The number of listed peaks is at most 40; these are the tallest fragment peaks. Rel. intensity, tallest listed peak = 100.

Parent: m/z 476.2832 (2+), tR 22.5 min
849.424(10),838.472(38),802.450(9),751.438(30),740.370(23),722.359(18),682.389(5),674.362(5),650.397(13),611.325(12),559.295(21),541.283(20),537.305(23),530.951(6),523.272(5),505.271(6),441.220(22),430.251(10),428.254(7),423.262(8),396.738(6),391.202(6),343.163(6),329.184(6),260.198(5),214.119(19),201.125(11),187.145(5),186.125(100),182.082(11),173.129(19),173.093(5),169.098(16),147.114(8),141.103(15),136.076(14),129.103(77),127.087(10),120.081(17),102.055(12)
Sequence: LSTINYLK
Match probability: 99%
Elemental formula: C44H74N10O13; Error: +8.6 ppm; Intensity explained: 40%; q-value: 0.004; Observed mass: 950.552 Da; Specificity: one end was not made by the enzyme; Residues whose order the peaks leave open: none
Explained peaks: 129.103: y1-H2O, 838.472: y7, 751.438: y6, 537.305: y4, 173.129: a2, 136.076: immonium Y, 650.397: y5, 201.125: b2, 423.262: y3, 147.114: y1, 391.202: int INY, 329.184: int TIN, 674.362: b6-H2O, 260.198: y2

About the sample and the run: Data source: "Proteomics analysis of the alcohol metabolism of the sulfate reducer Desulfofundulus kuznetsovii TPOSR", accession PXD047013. The sample derives from Desulfofundulus sp. TPOSR. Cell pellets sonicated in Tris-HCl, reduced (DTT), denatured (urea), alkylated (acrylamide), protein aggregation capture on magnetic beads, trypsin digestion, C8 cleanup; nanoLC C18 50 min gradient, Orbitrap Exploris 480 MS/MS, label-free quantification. The sample: strain: TPOSR (DSM 110707); genome: GCF_011393055.1; material: cells; treatment: methanol (20 mM) as electron donor; time: mid-exponential phase. The peptides result from digestion with trypsin. These are HCD spectra acquired on Orbitrap Exploris 480.